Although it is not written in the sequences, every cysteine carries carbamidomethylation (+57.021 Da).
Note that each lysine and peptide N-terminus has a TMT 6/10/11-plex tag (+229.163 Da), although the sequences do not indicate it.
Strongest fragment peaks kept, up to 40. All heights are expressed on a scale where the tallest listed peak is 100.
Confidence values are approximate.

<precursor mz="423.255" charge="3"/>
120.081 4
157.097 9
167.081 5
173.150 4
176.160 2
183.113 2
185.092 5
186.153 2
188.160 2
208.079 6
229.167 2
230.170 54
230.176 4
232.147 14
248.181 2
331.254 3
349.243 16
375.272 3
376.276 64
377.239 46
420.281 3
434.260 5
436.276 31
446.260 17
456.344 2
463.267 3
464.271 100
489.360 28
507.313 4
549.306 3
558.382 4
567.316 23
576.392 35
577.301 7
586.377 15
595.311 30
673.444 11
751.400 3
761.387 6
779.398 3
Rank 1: FSMPSLK
ID confidence: 0.99
Molecular formula: C53[13C]8H100N10[15N]2O14S; Calculated monoisotopic mass: 1266.7412 Da; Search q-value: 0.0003; Order not fixed by the main ion series: none
Fragment assignments: y1 (376.276) | y2 (489.360) | y3 (576.392) | y4 (673.444) | y6++ (446.260) | b1 (377.239) | b2 (464.271) | b3 (595.311) | b5 (779.398) | y3-H2O (558.382) | b3-H2O (577.301) | b5-H2O (761.387) | a1 (349.243) | a2 (436.276) | a3 (567.316) | a5 (751.400) | int. PS-CO (157.097) | int. PS-H2O (167.081) | int. PS (185.092) | imm. F (120.081) | intact tag (230.170)

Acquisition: Taxonomy: Homo sapiens. Human cells were infected with SARS-CoV-2 and their proteome and translatome were profiled at 2, 6, 10 and 24 hours after infection. Samples were multiplexed with TMT labelling, with a bridge channel of control sample, and the pooled multiplex was fractionated by high-pH reversed-phase chromatography. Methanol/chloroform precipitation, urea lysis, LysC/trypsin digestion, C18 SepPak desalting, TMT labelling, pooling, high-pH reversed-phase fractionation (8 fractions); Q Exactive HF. Sample conditions: run type: fraction series; material: cells; fraction: 8. Digestion of the proteins employed trypsin. Instrument: Q Exactive HF (fragmentation by HCD).